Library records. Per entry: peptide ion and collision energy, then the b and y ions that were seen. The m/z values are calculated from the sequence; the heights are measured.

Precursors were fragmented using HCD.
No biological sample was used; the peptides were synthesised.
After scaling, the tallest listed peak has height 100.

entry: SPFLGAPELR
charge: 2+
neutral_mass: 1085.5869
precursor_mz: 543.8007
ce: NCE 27
mz: [175.1190,185.0921,288.2030,332.1605,417.2456,445.2445,451.7584,500.2847,502.2660,514.2984,573.3031,585.3355,642.3569,670.3559,755.4410,902.5094]
intensity: [9,23,10,47,14,26,7,22,6,25,12,14,100,3,30,18]
label: ["y(1)","b(2)","y(2)","b(3)","y(3)","b(4)","y(8)^2","y(9)^2","b(5)","y(4)","b(6)","y(5)","y(6)","b(7)","y(7)","y(8)"]

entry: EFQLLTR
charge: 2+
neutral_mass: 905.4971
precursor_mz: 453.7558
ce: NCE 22
mz: [175.1190,276.1666,277.1183,315.7003,389.2507,405.1768,502.3347,518.2609,630.3933,732.3926,777.4617]
intensity: [11,74,9,17,100,8,84,3,49,1,2]
label: ["y(1)","y(2)","b(2)","y(5)^2","y(3)","b(3)","y(4)","b(4)","y(5)","b(6)","y(6)"]

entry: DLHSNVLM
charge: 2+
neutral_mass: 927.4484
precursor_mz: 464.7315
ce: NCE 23
mz: [150.0583,229.1183,263.1424,284.1297,333.6639,362.2108,366.1772,390.2060,453.2092,567.2521,666.3206,700.3447,779.4046]
intensity: [53,1,17,1,7,1,2,6,1,7,100,1,43]
label: ["y(1)","b(2)","y(2)","b(5)^2","b(6)^2","y(3)","b(3)","b(7)^2","b(4)","b(5)","b(6)","y(6)","b(7)"]

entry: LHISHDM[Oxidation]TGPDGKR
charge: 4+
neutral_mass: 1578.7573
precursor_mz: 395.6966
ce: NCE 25
mz: [152.1106,175.1190,180.6213,251.1503,284.1341,286.6612,294.6663,303.2139,315.1719,317.8166,331.4870,336.8238,352.1797,360.2354,364.2343,365.6957,377.1733,406.1840,425.6974,439.2134,443.8787,451.2664,469.2225,475.2623,476.2213,489.5650,496.7269,504.7320,553.2584,565.2564,572.3151,588.3253,608.7724,610.7719,629.3365,665.3145,703.3522,730.3842,850.3876,877.4196,951.4353,992.4466,1008.4567]
intensity: [2,11,100,34,1,9,3,2,5,1,2,1,6,12,5,5,7,12,3,2,29,1,1,9,3,21,7,12,1,6,9,1,8,13,5,1,1,3,1,1,1,1,1]
label: ["y(2)^2","y(1)","y(3)^2","b(2)","b(7)^3","y(5)^2","b(5)^2","y(2)","y(6)^2","b(8)^3","y(9)^3","b(9)^3","b(6)^2","y(3)","b(3)","y(7)^2","y(10)^3","y(11)^3","b(7)^2","y(8)^2","y(12)^3","b(4)","b(13)^3","y(4)","b(8)^2","y(13)^3","y(9)^2","b(9)^2","b(10)^2","y(10)^2","y(5)","b(5)","y(11)^2","b(11)^2","y(6)","y(12)^2","b(6)","y(7)","b(7)","y(8)","b(8)","y(9)","b(9)"]

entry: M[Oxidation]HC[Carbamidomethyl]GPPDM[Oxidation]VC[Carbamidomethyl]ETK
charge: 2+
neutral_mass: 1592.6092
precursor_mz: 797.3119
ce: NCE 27
mz: [147.1128,248.1605,285.1016,377.2031,445.1322,502.1537,537.2337,636.3021,655.2647,723.7941,783.3375,811.2862,898.3645,995.4172,1057.3900,1092.4700,1149.4915,1217.4207,1309.5221,1346.4633]
intensity: [7,28,100,11,57,28,25,6,13,16,21,14,6,12,14,43,74,6,80,12]
label: ["y(1)","y(2)","b(2)","y(3)","b(3)","b(4)","y(4)","y(5)","y(11)^2","y(12)^2","y(6)","b(7)","y(7)","y(8)","b(9)","y(9)","y(10)","b(10)","y(11)","b(11)"]

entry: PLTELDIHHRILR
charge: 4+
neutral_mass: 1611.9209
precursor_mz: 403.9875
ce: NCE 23
mz: [175.1190,211.1441,277.8402,279.1977,312.1918,315.5349,347.7272,353.8772,391.5719,401.2871,416.2567,434.5861,441.2344,460.2478,468.2686,472.7987,505.9633,530.3121,554.3184,586.8542,651.3755,669.3454,701.8993]
intensity: [3,12,15,2,5,100,32,3,12,1,41,3,16,2,73,24,29,44,4,52,29,30,20]
label: ["y(1)","b(2)","y(6)^3","y(4)^2","b(3)","y(7)^3","y(5)^2","y(8)^3","y(9)^3","y(3)","y(6)^2","y(10)^3","b(4)","b(8)^2","y(11)^3","y(7)^2","y(12)^3","y(8)^2","b(5)","y(9)^2","y(10)^2","b(6)","y(11)^2"]

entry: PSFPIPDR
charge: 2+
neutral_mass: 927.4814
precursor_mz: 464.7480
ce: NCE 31
mz: [175.1190,185.0921,299.1714,332.1605,372.7056,387.1987,429.2133,500.2827,542.2973,597.3355,744.4039,754.3770,831.4359]
intensity: [15,31,11,7,10,19,2,6,1,100,22,1,29]
label: ["y(1)","b(2)","y(5)^2","b(3)","y(6)^2","y(3)","b(4)","y(4)","b(5)","y(5)","y(6)","b(7)","y(7)"]